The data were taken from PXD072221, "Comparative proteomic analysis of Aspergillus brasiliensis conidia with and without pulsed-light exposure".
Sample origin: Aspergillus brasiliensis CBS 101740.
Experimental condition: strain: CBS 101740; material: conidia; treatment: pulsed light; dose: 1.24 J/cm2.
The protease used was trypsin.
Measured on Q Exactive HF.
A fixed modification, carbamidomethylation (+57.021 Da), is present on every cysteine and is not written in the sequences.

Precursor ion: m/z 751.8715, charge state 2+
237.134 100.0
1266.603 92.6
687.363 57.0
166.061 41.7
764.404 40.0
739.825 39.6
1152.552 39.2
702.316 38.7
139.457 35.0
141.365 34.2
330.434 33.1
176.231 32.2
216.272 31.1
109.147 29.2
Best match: VHNTTADAQYQVR (confidence 90%)
PTMs: none; Elemental formula: C63H99N21O22; Calculated monoisotopic mass: 1501.7274 Da; Mass error: +0.7 ppm; Intensity explained: 42%; Backbone bonds with an ion: 3 of 12; Protein: Tricalbin (ASPBRDRAFT_34995, A0A1L9U4F8); Precursor neutral mass: 1501.728 Da; Order not shown by the fragments: V1-H2, T4-D7, A8-R13
Marked peaks: b2 (237.134), y6 (764.404), y10 (1152.552), y11 (1266.603)